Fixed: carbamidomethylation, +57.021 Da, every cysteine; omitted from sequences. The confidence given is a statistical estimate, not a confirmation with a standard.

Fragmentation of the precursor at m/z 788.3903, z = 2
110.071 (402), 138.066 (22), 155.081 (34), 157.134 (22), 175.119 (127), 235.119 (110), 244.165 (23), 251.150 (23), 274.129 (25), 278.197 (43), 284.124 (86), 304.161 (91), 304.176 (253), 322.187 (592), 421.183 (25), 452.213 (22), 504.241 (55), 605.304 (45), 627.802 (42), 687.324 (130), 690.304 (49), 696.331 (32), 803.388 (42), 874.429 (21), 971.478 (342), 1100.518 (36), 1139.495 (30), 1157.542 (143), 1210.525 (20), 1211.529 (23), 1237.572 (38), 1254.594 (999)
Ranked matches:
* ALHPGEPALGEAEER | 0.99
Modifications: none
Theoretical neutral mass: 1574.7689 Da
Error: -1.8 ppm
Explained intensity: 95%
Backbone bonds with an ion: 11 of 14
Protein match: Microtubule-associated protein 1A (MAP1A, P78559)
Neutral mass: 1574.766 Da
Stretches of unproven order: A1-L2, G10-E11, A12-E13
Assignments: imm(H) = 110.071; PG internal = 155.081; a2 = 157.134; y1 = 175.119; HP internal = 235.119; LH internal = 251.150; PGE internal = 284.124; y2 = 304.161; b3-H2O = 304.176; b3 = 322.187; HPGE internal = 421.183; PGEPA internal = 452.213; y4 = 504.241; b6 = 605.304; y12^2 = 627.802; y13-H2O^2 = 687.324; y6 = 690.304; y13^2 = 696.331; y7 = 803.388; y8 = 874.429; y9 = 971.478; y10 = 1100.518; y11 = 1157.542; y12-NH3 = 1237.572; y12 = 1254.594

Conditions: Species: Homo sapiens. The sample: clinical group: histologically normal; time: adult; material: frontal cortex; extract: basic reversed-phase peptide fractionation; method: basic reversed-phase fractionation, LTQ Orbitrap Elite; fraction: 18. How were the ions fragmented? By HCD.